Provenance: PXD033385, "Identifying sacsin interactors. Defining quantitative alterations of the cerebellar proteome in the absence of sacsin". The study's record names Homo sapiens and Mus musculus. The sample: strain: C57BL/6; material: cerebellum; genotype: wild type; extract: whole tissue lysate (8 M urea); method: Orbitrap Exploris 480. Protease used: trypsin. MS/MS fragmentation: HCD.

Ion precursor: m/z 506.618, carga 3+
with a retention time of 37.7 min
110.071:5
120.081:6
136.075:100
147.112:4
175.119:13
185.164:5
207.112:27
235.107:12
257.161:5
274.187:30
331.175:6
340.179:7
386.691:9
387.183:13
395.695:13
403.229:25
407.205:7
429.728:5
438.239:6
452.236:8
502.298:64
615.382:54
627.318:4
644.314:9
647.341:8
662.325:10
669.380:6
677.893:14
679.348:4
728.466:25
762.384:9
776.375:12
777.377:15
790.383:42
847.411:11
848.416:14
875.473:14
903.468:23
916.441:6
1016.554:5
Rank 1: YSRPGTQLLVEVR
ID confidence: 99%
Next best: none found
Share of listed intensity explained: 76%
Backbone bonds with an ion: 9 of 12
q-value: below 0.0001
Neutral mass: 1516.832 Da
Peak annotations: y1+ (175.119), y2+ (274.187), y3+ (403.229), y4+ (502.298), y5+ (615.382), y6+ (728.466), y12++ (677.893), b3+ (407.205), b6+ (662.325), b7+ (790.383), b7++ (395.695), b8+ (903.468), b8++ (452.236), b9+ (1016.554), y2-NH3+ (257.161), y12-NH3++ (669.380), b6-H2O+ (644.314), b7-H2O++ (386.691), b7-NH3++ (387.183), a7+ (762.384), a8+ (875.473), imm. Y (136.075)